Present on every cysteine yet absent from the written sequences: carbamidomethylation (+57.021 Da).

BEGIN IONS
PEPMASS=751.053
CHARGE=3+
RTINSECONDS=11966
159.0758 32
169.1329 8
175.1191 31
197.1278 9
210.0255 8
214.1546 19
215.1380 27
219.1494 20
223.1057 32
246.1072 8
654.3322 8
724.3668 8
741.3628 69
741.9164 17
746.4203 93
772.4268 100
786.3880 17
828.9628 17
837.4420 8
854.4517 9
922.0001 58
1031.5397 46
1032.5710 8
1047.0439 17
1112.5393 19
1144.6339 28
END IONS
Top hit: SASYGLEAAEKLGLDPQQVFK
Confidence: fairly confident
Formula: C101H159N25O33
Intensity explained: 55%
Bond coverage: 8 of 20
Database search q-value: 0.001
Matched peaks:
ion	m/z
b2	159.08
y3 2+	197.13
b3	246.11
y6	746.42
y14 2+	772.43
y17 2+	922.00
y9	1031.54
y19 2+	1047.04
y10	1144.63

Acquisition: The biological source of the sample is Pseudomonas putida KT2440. Sample conditions: strain: PaW85 (KT2440 isogenic); material: whole cells; genotype: rluA deletion; medium: M9 glucose + casamino acids; time: mid-log phase. Enzyme used for proteolysis: trypsin. The mass spectrometer was LTQ Orbitrap XL.